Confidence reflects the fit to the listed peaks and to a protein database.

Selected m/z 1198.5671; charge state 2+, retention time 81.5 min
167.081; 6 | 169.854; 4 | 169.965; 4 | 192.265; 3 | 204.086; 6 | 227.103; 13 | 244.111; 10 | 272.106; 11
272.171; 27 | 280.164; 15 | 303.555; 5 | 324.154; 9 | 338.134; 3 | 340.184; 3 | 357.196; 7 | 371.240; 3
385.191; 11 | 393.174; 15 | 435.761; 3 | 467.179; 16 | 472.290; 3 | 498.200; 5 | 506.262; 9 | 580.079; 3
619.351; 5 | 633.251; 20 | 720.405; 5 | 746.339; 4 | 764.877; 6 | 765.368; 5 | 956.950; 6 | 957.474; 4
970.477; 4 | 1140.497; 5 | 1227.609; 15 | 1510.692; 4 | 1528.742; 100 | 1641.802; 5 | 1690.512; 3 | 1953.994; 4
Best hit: QEPEPC[Propionamide]IPGFGAESYTFTVPR
Assignment confidence: 90%
Runners-up: -
Mods: propionamide on C6
Formula: C108H158N26O34S
Explained intensity: 65%
Protein's organism: Bos taurus
Precursor neutral mass: 2395.120 Da
Cleavage: one end was not made by the enzyme
Order taken from the database: Q1-E4, P5-C6, P8-F10, G11-Y15, P20-R21
Matched peaks: internal EP 227.10, internal PC[Propionamide]-CO 244.11, internal PC[Propionamide] 272.11, y2 272.17, internal PEP 324.15, b3-NH3 338.13, y3 371.24, internal PC[Propionamide]I 385.19, b4-NH3 467.18, y4 472.29, internal PEPC[Propionamide] 498.20, y5 619.35, y6 720.41, y14²⁺ 764.88, y17²⁺ 956.95, y11 1227.61, y14 1528.74, y15 1641.80

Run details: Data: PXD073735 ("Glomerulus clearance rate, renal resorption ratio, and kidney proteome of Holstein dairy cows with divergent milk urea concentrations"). Sample from Bos taurus. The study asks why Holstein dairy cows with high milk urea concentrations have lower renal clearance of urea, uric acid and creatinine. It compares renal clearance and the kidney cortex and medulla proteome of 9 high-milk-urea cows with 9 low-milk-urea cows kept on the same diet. Recorded for this sample: strain: German Holstein; material: kidney cortex and medulla; medium: total mixed ration, 15% crude protein. The digesting enzyme was trypsin. Mass spectrometer: Q Exactive HF.